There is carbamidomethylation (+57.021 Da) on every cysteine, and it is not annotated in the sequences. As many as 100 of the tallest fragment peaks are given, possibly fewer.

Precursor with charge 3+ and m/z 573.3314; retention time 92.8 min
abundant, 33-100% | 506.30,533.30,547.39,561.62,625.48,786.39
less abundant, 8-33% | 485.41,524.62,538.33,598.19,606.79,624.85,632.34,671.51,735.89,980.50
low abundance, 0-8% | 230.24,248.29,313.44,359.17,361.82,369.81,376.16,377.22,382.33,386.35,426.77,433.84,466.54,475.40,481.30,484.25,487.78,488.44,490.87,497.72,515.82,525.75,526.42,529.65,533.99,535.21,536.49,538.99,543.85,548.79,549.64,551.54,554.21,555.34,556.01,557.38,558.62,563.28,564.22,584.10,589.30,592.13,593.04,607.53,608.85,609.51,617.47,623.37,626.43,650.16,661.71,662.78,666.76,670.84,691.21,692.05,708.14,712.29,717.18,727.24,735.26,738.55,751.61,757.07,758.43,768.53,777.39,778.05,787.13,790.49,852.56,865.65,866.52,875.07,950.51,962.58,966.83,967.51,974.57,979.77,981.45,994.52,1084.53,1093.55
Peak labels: 625.48 [y5], 738.55 [y6], 852.56 [y7], 426.77 [y7^2], 967.51 [y8], 484.25 [y8^2], 751.61 [b7], 866.52 [b8], 433.84 [b8^2], 980.50 [b9], 490.87 [b9^2], 1093.55 [b10], 547.39 [b10^2], 538.33 [b10-H2O^2], 626.43 [y5 M+1], 981.45 [b9 M+1]
Likeliest peptide: K[Label:13C(6)]GTVVFLDNILEETK[Label:13C(6)]
Assignment confidence: less likely, 30%
Neutral mass: 1716.972 Da

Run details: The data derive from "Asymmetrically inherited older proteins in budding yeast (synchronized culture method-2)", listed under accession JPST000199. Sample: Saccharomyces cerevisiae. Experimental condition: run type: fraction series; material: mother cells; time: one synchronized cell cycle from virgin G1 cells; fraction: 6. The protease here was trypsin. MS/MS acquired on LTQ Orbitrap. Fragment m/z values are accurate only to about 0.5.